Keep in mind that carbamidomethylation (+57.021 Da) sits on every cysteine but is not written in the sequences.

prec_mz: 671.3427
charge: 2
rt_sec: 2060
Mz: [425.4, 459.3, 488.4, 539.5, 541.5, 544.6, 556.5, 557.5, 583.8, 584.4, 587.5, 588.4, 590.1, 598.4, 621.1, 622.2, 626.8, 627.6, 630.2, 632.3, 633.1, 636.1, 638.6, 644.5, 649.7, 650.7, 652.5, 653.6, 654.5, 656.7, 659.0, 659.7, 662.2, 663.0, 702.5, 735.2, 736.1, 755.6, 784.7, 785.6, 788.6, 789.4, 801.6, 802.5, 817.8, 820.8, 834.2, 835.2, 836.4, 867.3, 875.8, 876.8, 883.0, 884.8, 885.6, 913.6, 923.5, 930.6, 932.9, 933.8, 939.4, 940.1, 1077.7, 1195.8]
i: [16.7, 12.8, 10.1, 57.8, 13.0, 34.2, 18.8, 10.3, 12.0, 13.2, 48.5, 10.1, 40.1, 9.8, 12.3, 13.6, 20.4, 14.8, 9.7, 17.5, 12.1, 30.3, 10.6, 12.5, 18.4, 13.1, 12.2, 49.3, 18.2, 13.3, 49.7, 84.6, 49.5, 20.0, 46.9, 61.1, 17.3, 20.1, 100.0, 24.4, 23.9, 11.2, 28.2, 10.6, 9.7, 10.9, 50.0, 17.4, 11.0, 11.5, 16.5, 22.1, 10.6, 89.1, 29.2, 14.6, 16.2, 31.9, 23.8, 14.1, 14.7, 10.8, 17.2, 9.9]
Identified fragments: y4 = 488.4; y5 +V = 587.5; y6 +D = 702.5; y7 +V = 801.6; y8 +E = 930.6; y9 +F = 1077.7; y9^2 = 539.5; y10^2 +T = 590.1; b6 = 755.6; b10 = 1195.8; b4 or b9^2 = 541.5; precursor-H2O^2 = 662.2; y5 M+1 = 588.4; y7 M+1 = 802.5
Shortlist:
- YTFEVDVRANK (confidence 99%)
Mods: none
Calculated monoisotopic mass: 1340.6725 Da
Precursor error: -1.2 ppm
Intensity explained: 25%
Backbone bonds with an ion: 8 of 10
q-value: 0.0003
Precursor neutral mass: 1340.671 Da

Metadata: Taxonomy: Bacillus subtilis subsp. subtilis str. 168. The sample: strain: 168 trp+; material: cells (intracellular proteins); extract: Lys-C digest; method: LTQ Orbitrap Elite, CID. The spectra were recorded with CID fragmentation. Expect fragment mass errors of up to 0.5 m/z.